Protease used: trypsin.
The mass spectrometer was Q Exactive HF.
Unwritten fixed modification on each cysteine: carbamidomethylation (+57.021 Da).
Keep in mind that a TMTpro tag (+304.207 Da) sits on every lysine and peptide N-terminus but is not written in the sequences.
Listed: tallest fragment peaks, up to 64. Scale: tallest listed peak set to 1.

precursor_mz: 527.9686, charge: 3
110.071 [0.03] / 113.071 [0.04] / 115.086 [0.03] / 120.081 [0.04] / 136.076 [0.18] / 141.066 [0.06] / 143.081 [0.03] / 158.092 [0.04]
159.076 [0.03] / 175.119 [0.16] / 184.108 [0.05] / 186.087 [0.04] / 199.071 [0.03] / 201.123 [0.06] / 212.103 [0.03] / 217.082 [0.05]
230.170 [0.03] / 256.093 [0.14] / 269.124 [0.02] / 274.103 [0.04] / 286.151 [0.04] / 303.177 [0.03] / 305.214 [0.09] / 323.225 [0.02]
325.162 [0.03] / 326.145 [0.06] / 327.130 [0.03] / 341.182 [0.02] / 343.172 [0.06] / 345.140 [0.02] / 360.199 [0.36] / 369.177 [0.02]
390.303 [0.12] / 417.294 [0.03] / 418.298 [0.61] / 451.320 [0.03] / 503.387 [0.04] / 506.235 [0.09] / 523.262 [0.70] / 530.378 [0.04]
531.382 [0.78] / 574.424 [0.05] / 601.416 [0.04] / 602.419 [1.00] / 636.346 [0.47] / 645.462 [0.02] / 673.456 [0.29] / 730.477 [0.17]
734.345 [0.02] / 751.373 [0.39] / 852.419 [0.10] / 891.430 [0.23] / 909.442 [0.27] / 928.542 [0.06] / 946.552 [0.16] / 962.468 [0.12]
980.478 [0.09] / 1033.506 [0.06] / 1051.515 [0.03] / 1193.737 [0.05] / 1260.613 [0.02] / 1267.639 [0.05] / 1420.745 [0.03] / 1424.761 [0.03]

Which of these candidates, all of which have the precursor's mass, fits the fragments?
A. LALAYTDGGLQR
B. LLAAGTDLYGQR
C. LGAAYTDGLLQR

Answer: B (LLAAGTDLYGQR). The b and y ions that match come to 7 for A, 16 for B and 3 for C.

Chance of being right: 99%
Explained peaks: y1 at 175.119; y2 at 303.177; y3 at 360.199; y4 at 523.262; y5 at 636.346; y6 at 751.373; y7 at 852.419; y8 at 909.442; y9 at 980.478; y10 at 1051.515; b1 at 418.298; b2 at 531.382; b3 at 602.419; b4 at 673.456; b5 at 730.477; b7 at 946.552; y1-NH3 at 158.092; y2-NH3 at 286.151; y3-NH3 at 343.172; y4-NH3 at 506.235; y6-NH3 at 734.345; y8-H2O at 891.430; y9-H2O at 962.468; y10-H2O at 1033.506; b7-H2O at 928.542; a1 at 390.303; a2 at 503.387; a3 at 574.424; a4 at 645.462; int(AA-CO) at 115.086; int(GT-H2O) at 141.066; int(AA) at 143.081; int(GT) at 159.076; int(GQ) at 186.087; int(TD-H2O) at 199.071; int(TD) at 217.082; int(GTD-H2O) at 256.093; int(GTD) at 274.103; int(AGTD) at 345.140; immonium Y at 136.076; intact tag at 305.214